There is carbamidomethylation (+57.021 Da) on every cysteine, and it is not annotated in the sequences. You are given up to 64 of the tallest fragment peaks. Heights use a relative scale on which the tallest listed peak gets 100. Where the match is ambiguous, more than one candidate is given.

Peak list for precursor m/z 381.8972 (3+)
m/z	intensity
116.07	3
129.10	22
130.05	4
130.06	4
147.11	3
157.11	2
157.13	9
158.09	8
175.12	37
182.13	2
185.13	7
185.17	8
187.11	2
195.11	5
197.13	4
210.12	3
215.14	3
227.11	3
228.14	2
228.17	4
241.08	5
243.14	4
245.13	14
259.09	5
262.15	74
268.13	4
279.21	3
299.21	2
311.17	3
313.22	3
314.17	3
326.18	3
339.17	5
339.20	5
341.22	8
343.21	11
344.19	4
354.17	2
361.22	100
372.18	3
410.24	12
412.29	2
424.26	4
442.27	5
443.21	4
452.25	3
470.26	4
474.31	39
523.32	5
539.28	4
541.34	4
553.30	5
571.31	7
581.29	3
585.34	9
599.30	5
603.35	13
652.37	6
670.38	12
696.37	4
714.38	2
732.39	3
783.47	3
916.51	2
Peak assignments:
175.12,y_1 +R
262.15,y_2 +S
361.22,y_3 +V
474.31,y_4 +L
603.35,y_5 +E
732.39,y_6 +E
916.51,y_8 +AL
228.17,b_2 +VK
299.21,b_3 +A
412.29,b_4 +L
541.34,b_5 +E
670.38,b_6 +E
783.47,b_7 +L
157.11,y_1-H2O
158.09,y_1-NH3
245.13,y_2-NH3
343.21,y_3-H2O
585.34,y_5-H2O
714.38,y_6-H2O
523.32,b_5-H2O
652.37,b_6-H2O
157.13,AL-CO internal
185.13,AL internal
187.11,VS internal
215.14,LE-CO internal
241.08,EE-H2O internal
243.14,LE internal
259.09,EE internal
313.22,KAL internal
314.17,ALE internal
354.17,LEE-H2O internal
372.18,LEE internal
442.27,KALE internal
443.21,ALEE internal
Proposed peptide: VKALEELVSR (prob. 98%)
Modified residues: none
Elemental formula: C50H90N14O16
Explained intensity: 73%
Cleavages seen: 8 of 9
Source protein: TBC1 domain family member 22B (TBC1D22B, Q9NU19)
Location: 377-386
Observed mass: 1142.670 Da

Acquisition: Origin (species): Homo sapiens. Digestion enzyme: trypsin. How were the ions fragmented? By HCD.